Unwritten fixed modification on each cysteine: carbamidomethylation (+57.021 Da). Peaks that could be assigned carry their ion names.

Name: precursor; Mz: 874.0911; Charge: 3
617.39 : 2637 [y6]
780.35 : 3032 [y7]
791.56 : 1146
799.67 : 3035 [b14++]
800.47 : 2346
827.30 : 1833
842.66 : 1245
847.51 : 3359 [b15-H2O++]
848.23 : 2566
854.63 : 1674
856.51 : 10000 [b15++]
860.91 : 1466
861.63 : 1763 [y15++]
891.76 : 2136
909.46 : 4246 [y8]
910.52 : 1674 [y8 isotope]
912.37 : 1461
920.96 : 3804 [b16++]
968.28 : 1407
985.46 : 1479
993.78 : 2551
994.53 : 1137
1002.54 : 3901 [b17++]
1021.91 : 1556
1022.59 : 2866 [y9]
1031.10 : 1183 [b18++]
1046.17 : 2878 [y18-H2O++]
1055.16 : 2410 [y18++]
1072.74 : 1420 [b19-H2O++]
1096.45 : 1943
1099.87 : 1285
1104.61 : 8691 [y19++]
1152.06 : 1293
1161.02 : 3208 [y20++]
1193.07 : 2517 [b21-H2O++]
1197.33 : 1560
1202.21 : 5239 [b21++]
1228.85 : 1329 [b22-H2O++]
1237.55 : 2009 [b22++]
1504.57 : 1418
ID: NNAIVCNIGHFDNEIEYGTLQAK (prob. 99%)
Elemental formula: C113H174N32O38S | Theoretical neutral mass: 2619.2388 Da | Precursor error: +4.9 ppm | Explained intensity: 69% | Bonds covered: 11 of 22 | Neutral mass: 2619.251 Da

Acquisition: Sample conditions: organism: Thraustochytrium sp; strain: ATCC 26185; material: cells; treatment: NaCl 0 g/L. Digestion was done with trypsin. MS/MS fragmentation: CID. The fragment scans are low resolution (about ±0.5 m/z).